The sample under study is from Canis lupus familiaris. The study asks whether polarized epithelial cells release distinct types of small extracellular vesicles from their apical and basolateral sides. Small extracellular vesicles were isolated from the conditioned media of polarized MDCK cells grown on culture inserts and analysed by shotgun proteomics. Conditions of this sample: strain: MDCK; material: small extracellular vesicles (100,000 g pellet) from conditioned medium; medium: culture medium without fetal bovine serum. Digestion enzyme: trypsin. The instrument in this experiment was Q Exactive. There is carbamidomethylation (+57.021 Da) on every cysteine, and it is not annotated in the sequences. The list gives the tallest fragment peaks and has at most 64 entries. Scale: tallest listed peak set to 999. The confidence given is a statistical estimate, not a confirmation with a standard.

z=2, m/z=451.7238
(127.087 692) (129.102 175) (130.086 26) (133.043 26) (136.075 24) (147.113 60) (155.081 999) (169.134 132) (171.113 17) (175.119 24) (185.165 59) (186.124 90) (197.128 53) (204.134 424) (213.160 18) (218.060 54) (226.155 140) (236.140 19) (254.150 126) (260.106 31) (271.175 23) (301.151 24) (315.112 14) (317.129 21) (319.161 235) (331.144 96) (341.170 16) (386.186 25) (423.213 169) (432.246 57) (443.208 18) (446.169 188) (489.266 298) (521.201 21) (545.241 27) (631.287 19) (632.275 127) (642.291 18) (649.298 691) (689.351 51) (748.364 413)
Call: GPVCGLDGK
How sure: 99%
Chemical formula: C37H63N11O13S
Intensity explained: 95%
Backbone bonds with an ion: 8 of 8
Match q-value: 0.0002
Stretches of unproven order: none
What each peak is:
(127.087 692) [a2] (129.102 175) [y1-H2O] (130.086 26) [y1-NH3] (133.043 26) [immonium C(cam)] (136.075 24) [?] (147.113 60) [y1] (155.081 999) [b2] (169.134 132) [internal PV-CO] (171.113 17) [internal GL] (175.119 24) [?] (185.165 59) [?] (186.124 90) [y2-H2O] (197.128 53) [internal PV] (204.134 424) [y2] (213.160 18) [?] (218.060 54) [internal CG] (226.155 140) [a3] (236.140 19) [b3-H2O] (254.150 126) [b3] (260.106 31) [internal VC] (271.175 23) [?] (301.151 24) [y3-H2O] (315.112 14) [?] (317.129 21) [internal VCG] (319.161 235) [y3] (331.144 96) [internal CGL] (341.170 16) [?] (386.186 25) [?] (423.213 169) [y8(2+)] (432.246 57) [y4] (443.208 18) [p-NH3(2+)] (446.169 188) [internal CGLD] (489.266 298) [y5] (521.201 21) [?] (545.241 27) [?] (631.287 19) [y6-H2O] (632.275 127) [y6-NH3] (642.291 18) [internal PVCGLD] (649.298 691) [y6] (689.351 51) [?] (748.364 413) [y7]